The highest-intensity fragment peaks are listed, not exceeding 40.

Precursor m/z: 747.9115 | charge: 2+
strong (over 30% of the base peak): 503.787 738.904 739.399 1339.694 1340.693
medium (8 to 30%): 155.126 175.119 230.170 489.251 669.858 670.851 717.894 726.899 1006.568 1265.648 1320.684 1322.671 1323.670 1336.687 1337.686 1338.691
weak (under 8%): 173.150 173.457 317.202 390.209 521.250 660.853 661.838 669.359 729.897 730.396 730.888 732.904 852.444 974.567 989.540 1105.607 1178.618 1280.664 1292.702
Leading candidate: [TMT6plex]-SGDK[TMT6plex]QMSQR (99%)
Mods: a TMT 6/10/11-plex tag on the N-terminus and a TMT 6/10/11-plex tag on K4
Calculated monoisotopic mass: 1493.8026 Da
Explained intensity: 46%
Cleavages seen: 5 of 8
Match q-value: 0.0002
Protein match: A-kinase anchor protein 4 (AKAP4, Q5JQC9)
Residues: 312-320
Measured neutral mass: 1493.808 Da
Residues whose order the peaks leave open: G2-D3, K4-Q5, S7-Q8
Peak identities: 739.399 precursor-NH3++, 503.787 y6++, 738.904 precursor-H2O++, 489.251 b3, 1006.568 y6, 175.119 y1, 230.170 intact tag, 660.853 b8++, 317.202 b1, 1178.618 y8, 989.540 y6-NH3, 974.567 b5, 390.209 y3, 521.250 y4, 1105.607 b6

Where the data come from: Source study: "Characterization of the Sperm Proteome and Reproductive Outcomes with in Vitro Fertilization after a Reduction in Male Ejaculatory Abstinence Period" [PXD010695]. The sample derives from Homo sapiens. Conditions of this sample: material: sperm from semen; clinical group: normal. The digestion used trypsin. The instrument was Orbitrap Fusion, and the fragmentation method was HCD.